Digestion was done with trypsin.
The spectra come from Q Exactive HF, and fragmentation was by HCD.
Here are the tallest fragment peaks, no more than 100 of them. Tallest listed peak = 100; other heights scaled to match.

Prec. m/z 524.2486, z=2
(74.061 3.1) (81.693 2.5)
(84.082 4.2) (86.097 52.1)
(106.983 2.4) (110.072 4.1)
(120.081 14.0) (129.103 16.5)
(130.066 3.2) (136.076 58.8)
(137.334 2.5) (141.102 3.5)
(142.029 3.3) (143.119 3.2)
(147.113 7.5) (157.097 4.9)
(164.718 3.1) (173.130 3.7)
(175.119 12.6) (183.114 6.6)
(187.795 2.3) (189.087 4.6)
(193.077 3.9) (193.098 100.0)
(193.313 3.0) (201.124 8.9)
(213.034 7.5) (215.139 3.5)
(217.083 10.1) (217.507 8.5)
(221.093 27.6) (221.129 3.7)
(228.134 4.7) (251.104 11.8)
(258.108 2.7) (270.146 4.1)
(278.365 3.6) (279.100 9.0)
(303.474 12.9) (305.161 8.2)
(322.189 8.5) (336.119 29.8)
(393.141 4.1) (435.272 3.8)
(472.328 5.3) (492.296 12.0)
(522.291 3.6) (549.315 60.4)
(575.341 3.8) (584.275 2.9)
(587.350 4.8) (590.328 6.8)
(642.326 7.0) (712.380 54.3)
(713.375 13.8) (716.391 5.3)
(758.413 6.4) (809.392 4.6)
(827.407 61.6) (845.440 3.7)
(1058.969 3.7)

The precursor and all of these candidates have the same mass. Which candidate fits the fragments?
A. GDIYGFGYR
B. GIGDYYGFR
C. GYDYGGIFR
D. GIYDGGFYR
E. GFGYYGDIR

Answer: C, GYDYGGIFR.

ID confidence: 0.99
What each peak is:
ion	m/z
a2	193.098
y7	827.407
y5	549.315
Imm-Y	136.076
y6	712.380
Imm-L/I	86.097
b3	336.119
b2	221.093
Imm-F	120.081
y1	175.119
y4	492.296
internal YD-CO	251.104
internal YD	279.100
y2	322.189
y2-NH3	305.161
internal GGI	228.134
y7-H2O	809.392
internal DYGG	393.141
y3	435.272